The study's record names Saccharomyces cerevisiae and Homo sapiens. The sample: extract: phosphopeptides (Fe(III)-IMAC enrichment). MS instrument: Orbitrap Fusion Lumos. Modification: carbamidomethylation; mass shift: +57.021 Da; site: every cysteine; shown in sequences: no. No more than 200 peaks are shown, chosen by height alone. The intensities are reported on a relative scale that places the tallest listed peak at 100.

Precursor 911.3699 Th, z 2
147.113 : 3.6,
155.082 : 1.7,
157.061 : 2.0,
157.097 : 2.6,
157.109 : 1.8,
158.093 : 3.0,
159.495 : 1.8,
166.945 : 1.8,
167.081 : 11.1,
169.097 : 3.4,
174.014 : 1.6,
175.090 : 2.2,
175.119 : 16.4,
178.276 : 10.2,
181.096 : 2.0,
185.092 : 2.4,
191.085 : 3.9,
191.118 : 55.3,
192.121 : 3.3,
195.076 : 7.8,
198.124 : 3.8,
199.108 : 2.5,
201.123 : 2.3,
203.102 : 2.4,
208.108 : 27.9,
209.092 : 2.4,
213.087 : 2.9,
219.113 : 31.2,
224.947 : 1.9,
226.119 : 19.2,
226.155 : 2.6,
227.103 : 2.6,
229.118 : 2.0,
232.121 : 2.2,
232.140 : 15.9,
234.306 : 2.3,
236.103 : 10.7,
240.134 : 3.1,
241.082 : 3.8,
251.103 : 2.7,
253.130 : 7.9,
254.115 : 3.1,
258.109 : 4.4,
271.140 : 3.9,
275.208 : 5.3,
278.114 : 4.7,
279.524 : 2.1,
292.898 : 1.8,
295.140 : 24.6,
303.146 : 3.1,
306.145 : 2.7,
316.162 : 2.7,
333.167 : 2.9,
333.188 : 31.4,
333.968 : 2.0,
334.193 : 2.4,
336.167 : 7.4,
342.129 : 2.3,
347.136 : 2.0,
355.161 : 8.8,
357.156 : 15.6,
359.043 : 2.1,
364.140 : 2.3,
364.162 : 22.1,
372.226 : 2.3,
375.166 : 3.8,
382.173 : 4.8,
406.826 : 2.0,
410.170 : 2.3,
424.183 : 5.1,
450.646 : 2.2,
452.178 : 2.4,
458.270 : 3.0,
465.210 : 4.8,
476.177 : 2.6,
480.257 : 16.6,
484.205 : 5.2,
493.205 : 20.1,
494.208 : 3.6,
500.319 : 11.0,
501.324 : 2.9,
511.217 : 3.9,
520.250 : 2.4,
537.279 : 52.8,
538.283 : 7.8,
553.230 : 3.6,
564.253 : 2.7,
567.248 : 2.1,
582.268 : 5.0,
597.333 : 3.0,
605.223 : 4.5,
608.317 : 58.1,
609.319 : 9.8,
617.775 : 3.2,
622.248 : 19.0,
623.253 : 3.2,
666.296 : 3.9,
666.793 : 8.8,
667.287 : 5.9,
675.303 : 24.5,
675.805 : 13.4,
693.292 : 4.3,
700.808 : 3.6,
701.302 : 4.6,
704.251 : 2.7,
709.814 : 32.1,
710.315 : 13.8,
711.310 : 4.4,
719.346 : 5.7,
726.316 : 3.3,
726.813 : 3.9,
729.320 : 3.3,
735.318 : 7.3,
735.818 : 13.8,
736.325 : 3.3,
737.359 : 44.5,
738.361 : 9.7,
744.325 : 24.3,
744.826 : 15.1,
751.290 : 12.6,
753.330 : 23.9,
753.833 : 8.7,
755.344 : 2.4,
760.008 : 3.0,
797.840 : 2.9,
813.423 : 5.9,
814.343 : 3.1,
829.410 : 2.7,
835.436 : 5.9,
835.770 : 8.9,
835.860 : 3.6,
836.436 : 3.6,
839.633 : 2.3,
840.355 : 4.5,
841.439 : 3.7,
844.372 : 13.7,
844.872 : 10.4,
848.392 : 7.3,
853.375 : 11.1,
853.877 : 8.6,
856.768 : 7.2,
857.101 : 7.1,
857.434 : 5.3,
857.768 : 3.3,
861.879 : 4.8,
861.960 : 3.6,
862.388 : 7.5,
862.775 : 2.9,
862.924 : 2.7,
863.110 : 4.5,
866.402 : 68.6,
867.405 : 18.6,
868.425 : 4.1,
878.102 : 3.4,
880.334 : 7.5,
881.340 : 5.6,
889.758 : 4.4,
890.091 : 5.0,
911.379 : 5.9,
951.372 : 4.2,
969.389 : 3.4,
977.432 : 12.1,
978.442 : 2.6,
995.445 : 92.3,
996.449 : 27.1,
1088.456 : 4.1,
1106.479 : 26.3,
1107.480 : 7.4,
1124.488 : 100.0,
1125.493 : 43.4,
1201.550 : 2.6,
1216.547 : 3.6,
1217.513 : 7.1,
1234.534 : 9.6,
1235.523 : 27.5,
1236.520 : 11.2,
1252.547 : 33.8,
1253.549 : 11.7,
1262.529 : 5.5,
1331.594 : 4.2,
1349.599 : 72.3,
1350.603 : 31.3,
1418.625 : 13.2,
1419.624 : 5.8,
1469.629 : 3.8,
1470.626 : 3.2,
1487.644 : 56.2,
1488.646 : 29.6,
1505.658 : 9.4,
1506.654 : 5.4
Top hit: AFSS[Phospho]PQEEEEAGFTGR
How sure: 98%
Chemical formula: C74H109N20O32P
Share of listed intensity explained: 62%
Stretches of unproven order: A1-F2
Fragment assignments: 157.109 -> y1-H2O, 158.093 -> y1-NH3, 175.119 -> y1, 191.118 -> a2, 192.121 -> a2 13C, 198.124 -> internal-PQ-CO, 219.113 -> b2, 226.119 -> internal-PQ, 232.140 -> y2, 258.109 -> internal-QE, 306.145 -> b3, 316.162 -> y3-NH3, 333.188 -> y3, 334.193 -> y3 13C, 355.161 -> internal-PQE, 375.166 -> b4-H3PO4, 480.257 -> y4, 484.205 -> internal-PQEE, 520.250 -> y5-NH3, 537.279 -> y5, 538.283 -> y5 13C, 608.317 -> y6, 609.319 -> y6 13C, 617.775 -> y11-H2O^2, 666.296 -> y12-H2O^2, 666.793 -> y12-NH3^2, 667.287 -> y12-NH3^2 13C, 675.303 -> y12^2, 675.805 -> y12^2 13C, 709.814 -> y13-H3PO4^2, 710.315 -> y13-H3PO4^2 13C, 719.346 -> y7-H2O, 729.320 -> b7-H3PO4, 737.359 -> y7, 738.361 -> y7 13C, 753.330 -> y14-H3PO4^2, 753.833 -> y14-H3PO4^2 13C, 848.392 -> y8-H2O, 862.388 -> prec-H3PO4^2, 866.402 -> y8, 867.405 -> y8 13C, 911.379 -> prec^2, 977.432 -> y9-H2O, 978.442 -> y9-H2O 13C, 995.445 -> y9, 996.449 -> y9 13C, 1106.479 -> y10-H2O, 1107.480 -> y10-H2O 13C, 1124.488 -> y10, 1125.493 -> y10 13C, 1234.534 -> y11-H2O, 1235.523 -> y11-NH3, 1236.520 -> y11-NH3 13C, 1252.547 -> y11, 1253.549 -> y11 13C, 1331.594 -> y12-H2O, 1349.599 -> y12, 1350.603 -> y12 13C, 1418.625 -> y13-H3PO4, 1419.624 -> y13-H3PO4 13C, 1505.658 -> y14-H3PO4, 1506.654 -> y14-H3PO4 13C